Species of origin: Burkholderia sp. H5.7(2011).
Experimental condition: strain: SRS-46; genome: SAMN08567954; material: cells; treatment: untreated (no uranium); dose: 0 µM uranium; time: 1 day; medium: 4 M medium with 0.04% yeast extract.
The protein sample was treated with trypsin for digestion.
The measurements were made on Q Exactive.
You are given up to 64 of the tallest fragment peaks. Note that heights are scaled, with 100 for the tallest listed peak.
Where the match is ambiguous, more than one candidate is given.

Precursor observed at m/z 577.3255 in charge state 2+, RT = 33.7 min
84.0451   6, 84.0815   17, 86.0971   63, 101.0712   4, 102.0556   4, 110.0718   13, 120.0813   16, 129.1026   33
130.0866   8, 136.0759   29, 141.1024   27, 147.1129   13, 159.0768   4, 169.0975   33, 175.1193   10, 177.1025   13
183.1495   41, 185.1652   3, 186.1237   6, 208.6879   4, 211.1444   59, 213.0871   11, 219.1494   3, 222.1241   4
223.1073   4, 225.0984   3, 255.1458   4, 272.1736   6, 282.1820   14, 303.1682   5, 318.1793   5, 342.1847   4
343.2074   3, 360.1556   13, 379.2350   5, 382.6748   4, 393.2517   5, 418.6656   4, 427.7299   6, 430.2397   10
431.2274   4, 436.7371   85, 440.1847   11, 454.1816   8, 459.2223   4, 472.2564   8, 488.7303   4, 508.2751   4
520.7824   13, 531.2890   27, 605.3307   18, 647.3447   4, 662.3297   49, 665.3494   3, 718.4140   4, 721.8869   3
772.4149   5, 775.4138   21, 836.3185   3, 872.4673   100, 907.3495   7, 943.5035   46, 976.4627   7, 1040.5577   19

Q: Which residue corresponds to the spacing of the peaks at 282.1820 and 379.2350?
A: That is a gap of 97.0530, so it matches proline (P) (residue mass 97.0528).

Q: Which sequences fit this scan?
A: {"IPAPLMTSAPR": 0.99}

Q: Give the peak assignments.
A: y1 175.1193 | y2 272.1736 | y3 343.2074 | y4 430.2397 | y5 531.2890 | y6 662.3297 | y7 775.4138 | y8 872.4673 | y8(2+) 436.7371 | y9 943.5035 | y9(2+) 472.2564 | y10 1040.5577 | y10(2+) 520.7824 | b2 211.1444 | b3 282.1820 | b4 379.2350 | y2-17 255.1458 | y8-18(2+) 427.7299 | a2 183.1495 | internal PA-28 141.1024 | internal SA 159.0768 | internal PA 169.0975 | internal PLM 342.1847 | Imm-L/I 86.0971

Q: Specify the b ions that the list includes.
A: b2, b3 and b4.